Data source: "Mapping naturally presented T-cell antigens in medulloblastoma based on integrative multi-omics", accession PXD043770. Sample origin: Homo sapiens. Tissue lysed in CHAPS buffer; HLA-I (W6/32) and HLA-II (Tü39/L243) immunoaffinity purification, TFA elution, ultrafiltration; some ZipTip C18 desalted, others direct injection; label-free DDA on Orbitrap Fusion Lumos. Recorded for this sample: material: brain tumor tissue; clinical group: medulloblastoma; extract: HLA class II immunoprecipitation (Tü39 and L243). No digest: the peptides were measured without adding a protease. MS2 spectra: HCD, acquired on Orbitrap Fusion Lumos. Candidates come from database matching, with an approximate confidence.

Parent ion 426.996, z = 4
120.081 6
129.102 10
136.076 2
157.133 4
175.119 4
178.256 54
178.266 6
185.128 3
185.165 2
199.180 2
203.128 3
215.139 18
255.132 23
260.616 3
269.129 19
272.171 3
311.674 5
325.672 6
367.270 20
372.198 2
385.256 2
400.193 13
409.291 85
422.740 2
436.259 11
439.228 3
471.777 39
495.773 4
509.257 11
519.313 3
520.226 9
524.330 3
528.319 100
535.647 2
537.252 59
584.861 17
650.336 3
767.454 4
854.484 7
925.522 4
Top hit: RENHILASGSVRIPR [high]
Calculated mass: 1703.9543 Da
Explained intensity: 57%
Bond coverage: 8 of 14
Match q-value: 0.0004
Taxon: Homo sapiens
Stretches of unproven order: R1-N3, S8-R12
What each peak is: 175.119 is y1, 272.171 is y2, 385.256 is y3, 436.259 is y8++, 471.777 is y9++, 528.319 is y10++, 584.861 is y11++, 400.193 is b3, 537.252 is b4, 269.129 is b4++, 650.336 is b5, 325.672 is b5++, 524.330 is y4-NH3, 767.454 is y7-NH3, 854.484 is y8-NH3, 925.522 is y9-NH3, 519.313 is y10-H2O++, 520.226 is b4-NH3, 260.616 is b4-NH3++, 372.198 is a3, 509.257 is a4, 422.740 is precursor-NH3++++, 157.133 is int LA-CO, 185.128 is int LA